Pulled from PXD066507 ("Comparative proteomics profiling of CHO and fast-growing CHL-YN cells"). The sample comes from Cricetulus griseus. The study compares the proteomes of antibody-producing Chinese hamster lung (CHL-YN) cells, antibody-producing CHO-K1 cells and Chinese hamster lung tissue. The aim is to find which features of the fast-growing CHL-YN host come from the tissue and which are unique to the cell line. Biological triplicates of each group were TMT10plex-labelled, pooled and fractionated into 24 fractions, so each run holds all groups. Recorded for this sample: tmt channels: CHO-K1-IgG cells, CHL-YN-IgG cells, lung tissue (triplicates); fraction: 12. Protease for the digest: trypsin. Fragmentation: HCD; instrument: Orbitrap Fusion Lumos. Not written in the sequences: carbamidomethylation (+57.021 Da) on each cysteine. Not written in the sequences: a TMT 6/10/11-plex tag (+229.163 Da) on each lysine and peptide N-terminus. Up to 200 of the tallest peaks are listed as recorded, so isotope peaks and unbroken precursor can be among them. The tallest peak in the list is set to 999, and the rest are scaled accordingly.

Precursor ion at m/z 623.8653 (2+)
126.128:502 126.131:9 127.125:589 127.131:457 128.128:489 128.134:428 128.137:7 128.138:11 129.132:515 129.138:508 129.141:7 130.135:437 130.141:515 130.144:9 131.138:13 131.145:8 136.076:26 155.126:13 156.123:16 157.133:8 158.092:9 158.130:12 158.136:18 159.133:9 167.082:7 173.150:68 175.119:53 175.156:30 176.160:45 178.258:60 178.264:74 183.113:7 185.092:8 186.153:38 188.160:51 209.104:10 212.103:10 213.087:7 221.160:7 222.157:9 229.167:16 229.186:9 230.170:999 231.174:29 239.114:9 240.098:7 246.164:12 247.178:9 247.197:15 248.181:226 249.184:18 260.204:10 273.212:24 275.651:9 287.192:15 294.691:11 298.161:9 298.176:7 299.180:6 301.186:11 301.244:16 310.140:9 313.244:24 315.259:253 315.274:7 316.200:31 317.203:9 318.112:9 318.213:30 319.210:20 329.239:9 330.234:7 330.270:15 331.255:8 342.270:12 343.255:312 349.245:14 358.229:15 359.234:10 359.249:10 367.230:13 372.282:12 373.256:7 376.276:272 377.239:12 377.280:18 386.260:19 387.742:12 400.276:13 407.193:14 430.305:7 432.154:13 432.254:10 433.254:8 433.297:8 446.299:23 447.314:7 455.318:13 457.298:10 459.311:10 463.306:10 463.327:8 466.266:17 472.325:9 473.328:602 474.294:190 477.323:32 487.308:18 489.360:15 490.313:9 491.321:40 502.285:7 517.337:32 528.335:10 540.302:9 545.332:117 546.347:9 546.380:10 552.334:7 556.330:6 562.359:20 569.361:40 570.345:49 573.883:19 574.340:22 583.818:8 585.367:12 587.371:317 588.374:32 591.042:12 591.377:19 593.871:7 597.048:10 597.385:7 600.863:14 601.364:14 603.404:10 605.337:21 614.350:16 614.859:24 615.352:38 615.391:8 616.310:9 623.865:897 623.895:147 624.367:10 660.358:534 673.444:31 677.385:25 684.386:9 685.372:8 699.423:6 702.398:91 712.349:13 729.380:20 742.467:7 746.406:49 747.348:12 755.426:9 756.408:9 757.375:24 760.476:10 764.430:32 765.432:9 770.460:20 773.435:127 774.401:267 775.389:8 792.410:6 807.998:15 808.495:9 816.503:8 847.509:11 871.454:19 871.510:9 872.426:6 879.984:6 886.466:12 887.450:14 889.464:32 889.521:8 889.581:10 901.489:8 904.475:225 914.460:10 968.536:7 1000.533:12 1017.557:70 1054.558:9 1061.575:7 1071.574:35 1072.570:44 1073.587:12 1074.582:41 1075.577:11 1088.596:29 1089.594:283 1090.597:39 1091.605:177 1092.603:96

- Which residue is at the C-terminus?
  Lysine [K].

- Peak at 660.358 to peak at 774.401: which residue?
  Observed 114.043, residue mass 114.043, matched to asparagine (N).

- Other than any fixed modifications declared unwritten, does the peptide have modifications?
  Nope.

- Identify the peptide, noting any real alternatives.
  IMADNPK
Confidence: very high, 99%

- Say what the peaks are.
  376.276 y1; 473.328 y2; 587.371 y3; 702.398 y4; 773.435 y5; 904.475 y6; 343.255 b1; 474.294 b2; 545.332 b3; 660.358 b4; 774.401 b5; 871.454 b6; 359.249 y1-NH3; 455.318 y2-H2O; 569.361 y3-H2O; 570.345 y3-NH3; 684.386 y4-H2O; 685.372 y4-NH3; 755.426 y5-H2O; 756.408 y5-NH3; 886.466 y6-H2O; 887.450 y6-NH3; 757.375 b5-NH3; 315.259 a1; 446.299 a2; 517.337 a3; 746.406 a5; 614.859 parent-H2O++; 615.352 parent-NH3++; 623.865 parent++; 212.103 internal NP; 318.112 internal MAD; 432.154 internal MADN; 230.170 intact tag; 126.128 reporter ion; 126.131 reporter ion; 127.125 reporter ion; 127.131 reporter ion; 128.128 reporter ion; 128.134 reporter ion; 128.137 reporter ion; 128.138 reporter ion; 129.132 reporter ion; 129.138 reporter ion; 129.141 reporter ion; 130.135 reporter ion; 130.141 reporter ion; 130.144 reporter ion; 131.138 reporter ion; 131.145 reporter ion; 231.174 intact tag isotope; 377.280 y1 isotope; 588.374 y3 isotope; 624.367 parent++ isotope